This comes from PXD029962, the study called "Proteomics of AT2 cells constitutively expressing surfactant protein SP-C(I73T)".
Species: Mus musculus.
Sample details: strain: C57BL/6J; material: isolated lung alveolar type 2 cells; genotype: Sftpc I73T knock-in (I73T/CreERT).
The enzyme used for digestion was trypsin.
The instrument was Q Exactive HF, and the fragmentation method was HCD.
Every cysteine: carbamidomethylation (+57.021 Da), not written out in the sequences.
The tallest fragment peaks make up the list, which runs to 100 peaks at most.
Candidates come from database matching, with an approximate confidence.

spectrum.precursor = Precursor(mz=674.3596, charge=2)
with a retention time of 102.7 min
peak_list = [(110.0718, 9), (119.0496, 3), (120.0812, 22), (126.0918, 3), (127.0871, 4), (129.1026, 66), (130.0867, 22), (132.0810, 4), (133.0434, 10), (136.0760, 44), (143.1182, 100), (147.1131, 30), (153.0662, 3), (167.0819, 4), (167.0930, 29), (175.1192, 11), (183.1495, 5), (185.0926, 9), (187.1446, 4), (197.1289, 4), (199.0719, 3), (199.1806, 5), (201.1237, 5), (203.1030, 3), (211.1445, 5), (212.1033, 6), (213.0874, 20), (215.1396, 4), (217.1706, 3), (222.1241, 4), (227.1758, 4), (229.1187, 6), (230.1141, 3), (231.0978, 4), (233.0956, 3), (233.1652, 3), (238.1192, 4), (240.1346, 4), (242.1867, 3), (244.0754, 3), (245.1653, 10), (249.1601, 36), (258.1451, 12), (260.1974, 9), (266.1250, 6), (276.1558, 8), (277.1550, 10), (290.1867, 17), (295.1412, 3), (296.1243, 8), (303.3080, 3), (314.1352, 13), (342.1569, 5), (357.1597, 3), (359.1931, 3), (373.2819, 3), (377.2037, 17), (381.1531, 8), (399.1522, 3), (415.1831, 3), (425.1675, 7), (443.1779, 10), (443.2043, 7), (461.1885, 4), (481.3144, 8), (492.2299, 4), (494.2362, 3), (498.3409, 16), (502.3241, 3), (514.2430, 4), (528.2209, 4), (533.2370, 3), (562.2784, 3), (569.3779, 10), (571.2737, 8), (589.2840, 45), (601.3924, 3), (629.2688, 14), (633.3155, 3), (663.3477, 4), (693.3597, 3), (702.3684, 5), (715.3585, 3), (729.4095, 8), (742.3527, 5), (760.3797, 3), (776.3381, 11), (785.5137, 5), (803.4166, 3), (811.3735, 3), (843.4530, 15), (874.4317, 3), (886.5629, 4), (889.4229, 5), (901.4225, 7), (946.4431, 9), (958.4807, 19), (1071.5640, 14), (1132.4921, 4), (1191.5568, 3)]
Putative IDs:
  YLLDNCAPLLR, probability 0.99
PTMs: only the fixed ones
Chemical formula: C60H98N16O17S
Precursor error: +2.2 ppm
Intensity explained: 21%
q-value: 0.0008
Protein: Stalled ribosome sensor GCN1 (Gcn1, E9PVA8)
Position in protein: 241-251
Taxon: Mus musculus
Order not shown by the fragments: Y1-L2, P8-L10
Peak annotations: 136.0760 [imm Y], 249.1601 [a2], 958.4807 [y8], 498.3409 [y4], 843.4530 [y7], 1071.5640 [y9], 175.1192 [y1], 569.3779 [y5], 133.0434 [imm C(cam)], 277.1550 [b2], 481.3144 [y4-NH3], 729.4095 [y6]